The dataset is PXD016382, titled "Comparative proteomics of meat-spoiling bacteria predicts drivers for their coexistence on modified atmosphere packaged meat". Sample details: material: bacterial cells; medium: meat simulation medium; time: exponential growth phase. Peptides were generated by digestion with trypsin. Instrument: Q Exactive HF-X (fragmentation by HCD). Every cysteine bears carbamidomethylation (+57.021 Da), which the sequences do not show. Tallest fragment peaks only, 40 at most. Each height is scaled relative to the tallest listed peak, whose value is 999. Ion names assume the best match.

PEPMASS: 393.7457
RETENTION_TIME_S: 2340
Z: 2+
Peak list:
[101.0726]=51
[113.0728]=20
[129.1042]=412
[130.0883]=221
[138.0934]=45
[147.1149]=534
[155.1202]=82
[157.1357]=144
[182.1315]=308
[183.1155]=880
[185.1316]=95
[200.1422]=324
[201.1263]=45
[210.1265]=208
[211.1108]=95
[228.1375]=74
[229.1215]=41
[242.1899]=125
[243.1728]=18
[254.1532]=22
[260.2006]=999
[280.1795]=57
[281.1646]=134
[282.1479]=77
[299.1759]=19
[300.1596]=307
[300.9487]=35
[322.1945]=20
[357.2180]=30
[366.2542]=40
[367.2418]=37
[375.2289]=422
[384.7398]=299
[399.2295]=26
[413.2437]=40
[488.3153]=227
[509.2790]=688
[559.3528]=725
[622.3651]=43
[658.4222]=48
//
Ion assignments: [(147.1149, "y1"), (260.2006, "y2"), (375.2289, "y3"), (488.3153, "y4"), (559.3528, "y5"), (280.1795, "y5++"), (658.4222, "y6"), (228.1375, "b2"), (299.1759, "b3"), (129.1042, "y1-H2O"), (130.0883, "y1-NH3"), (242.1899, "y2-H2O"), (243.1728, "y2-NH3"), (357.2180, "y3-H2O"), (210.1265, "b2-H2O"), (211.1108, "b2-NH3"), (281.1646, "b3-H2O"), (282.1479, "b3-NH3"), (509.2790, "b5-H2O"), (622.3651, "b6-H2O"), (101.0726, "a1"), (200.1422, "a2"), (384.7398, "prec-H2O++"), (157.1357, "int AL-CO"), (185.1316, "int AL"), (201.1263, "int LD-CO"), (229.1215, "int LD"), (300.1596, "int ALD"), (399.2295, "int VALD"), (413.2437, "int ALDL")]
Assignment: QVALDLK
Posterior probability: 0.95
Alternatives: QVAIDLK, probability 0.05
These differ only by I and L, which have the same mass.
Calculated mass: 785.4647 Da | Error: +15.4 ppm | Share of listed intensity explained: 81% | Backbone bonds with an ion: 6 of 6 | Measured neutral mass: 785.477 Da